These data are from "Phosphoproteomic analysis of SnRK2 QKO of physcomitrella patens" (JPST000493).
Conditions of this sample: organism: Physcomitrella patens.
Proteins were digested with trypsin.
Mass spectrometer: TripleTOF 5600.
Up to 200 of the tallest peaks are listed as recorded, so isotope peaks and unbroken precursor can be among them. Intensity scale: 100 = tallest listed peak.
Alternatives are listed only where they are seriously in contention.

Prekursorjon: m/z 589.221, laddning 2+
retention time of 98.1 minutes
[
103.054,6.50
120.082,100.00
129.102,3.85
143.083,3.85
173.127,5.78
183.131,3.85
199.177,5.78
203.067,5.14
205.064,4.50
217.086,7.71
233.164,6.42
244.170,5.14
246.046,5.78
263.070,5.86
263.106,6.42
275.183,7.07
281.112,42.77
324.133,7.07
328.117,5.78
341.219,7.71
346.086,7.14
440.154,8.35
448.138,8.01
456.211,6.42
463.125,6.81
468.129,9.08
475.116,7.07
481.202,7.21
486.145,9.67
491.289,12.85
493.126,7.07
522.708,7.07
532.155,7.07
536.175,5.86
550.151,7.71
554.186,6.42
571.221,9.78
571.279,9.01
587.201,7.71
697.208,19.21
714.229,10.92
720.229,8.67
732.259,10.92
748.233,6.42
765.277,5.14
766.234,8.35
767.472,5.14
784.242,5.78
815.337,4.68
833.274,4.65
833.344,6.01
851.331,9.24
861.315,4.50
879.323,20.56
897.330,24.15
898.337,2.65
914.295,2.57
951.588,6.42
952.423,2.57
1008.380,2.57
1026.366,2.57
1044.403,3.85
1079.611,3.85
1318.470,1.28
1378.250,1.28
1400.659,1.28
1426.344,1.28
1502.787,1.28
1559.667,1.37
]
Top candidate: DDDM(+15.99)GFSLFD, probability 0.99
Modifications: oxidation on M4
Elemental formula: C50H68N10O21S
Monoisotopic mass: 1176.4281 Da
Explained intensity: 50%
Bond coverage: 7 of 9
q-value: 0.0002
Neutral mass: 1176.427 Da
Termini: one end was not made by the enzyme
Order not fixed by the main ion series: none
Peak labels:
Imm-F: 120.082
a2: 203.067
int M(+15.99)G: 205.064
int DM(+15.99): 263.070
y2-H2O: 263.106
y2: 281.112
b3: 346.086
b4-H2O: 475.116
b5-CH4SO: 486.145
b4: 493.126
b5: 550.151
b6: 697.208
b7-H2O: 766.234
b7: 784.242
b8-H2O: 879.323
b8: 897.330
b8 M+1: 898.337
b9-H2O: 1026.366
b9: 1044.403